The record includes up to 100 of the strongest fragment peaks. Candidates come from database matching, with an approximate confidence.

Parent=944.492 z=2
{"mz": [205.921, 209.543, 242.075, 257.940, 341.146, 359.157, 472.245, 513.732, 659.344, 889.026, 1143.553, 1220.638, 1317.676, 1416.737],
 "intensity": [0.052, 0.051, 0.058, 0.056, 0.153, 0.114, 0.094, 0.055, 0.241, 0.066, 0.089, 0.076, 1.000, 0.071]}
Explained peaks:
- y11, 1220.638
- y12 +P, 1317.676
- y12²⁺, 659.344
- y13 +V, 1416.737
- b4, 359.157
- b5 +L, 472.245
- b3-H2O, 242.075
- b4-H2O, 341.146
Possible peptides:
- DGSVLVPPALQSYLGTDR (tentative, 60%)
Neutral mass: 1886.969 Da

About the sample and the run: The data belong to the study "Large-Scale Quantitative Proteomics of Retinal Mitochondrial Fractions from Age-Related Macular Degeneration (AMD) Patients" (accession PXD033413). The sample material stems from Homo sapiens. The sample: material: retinal pigment epithelium, organelle-enriched fraction; clinical group: no AMD (Minnesota Grading System stage 1). The enzyme used for digestion was trypsin. The mass spectrometer was Orbitrap Fusion Lumos.